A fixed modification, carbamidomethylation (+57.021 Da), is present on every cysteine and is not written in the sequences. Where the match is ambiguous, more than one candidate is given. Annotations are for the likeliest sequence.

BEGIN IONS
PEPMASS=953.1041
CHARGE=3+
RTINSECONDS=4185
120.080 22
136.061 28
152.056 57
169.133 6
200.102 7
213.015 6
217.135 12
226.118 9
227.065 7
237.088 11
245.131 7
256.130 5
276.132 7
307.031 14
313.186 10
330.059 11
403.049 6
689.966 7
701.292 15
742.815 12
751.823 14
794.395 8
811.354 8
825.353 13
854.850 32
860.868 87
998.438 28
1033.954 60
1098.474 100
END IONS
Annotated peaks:
237.088	y2+ +MS
701.292	b12++
751.823	b13++ +T
825.353	b14++ +F
860.868	b15++ +A
998.438	b17++ +FQ
1033.954	b18++ +A
1098.474	b19++ +E
742.815	b13-H2O++
200.102	int QA
217.135	int LM-CO
245.131	int LM
276.132	int FQ
313.186	int IAQ
120.080	Imm-F
ID: PEEVHHGEEEVETFAFQAEIAQLMS
Confidence in the match: 90%
Mods: none | Molecular formula: C125H185N31O44S | Monoisotopic mass: 2856.2912 Da | Error: -0.3 ppm | Share of listed intensity explained: 67% | Taxon: Homo sapiens | Peptide ends: one end was not made by the enzyme | Order taken from the database: P1-E12, F16-Q17, I20-L23, M24-S25

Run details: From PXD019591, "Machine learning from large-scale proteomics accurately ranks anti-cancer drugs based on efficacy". The specimen is from Homo sapiens. Proteomic and phosphoproteomic profiling of a panel of AML, esophageal and hepatocellular carcinoma cell lines, each grown in three independent cultures, to train a machine learning model that ranks anti-cancer drugs by efficacy. Runs are basal profiles without drug treatment. Recorded for this sample: material: cancer cell line. Proteins were cut into peptides with trypsin. The experiment used Q Exactive Plus as its mass spectrometer.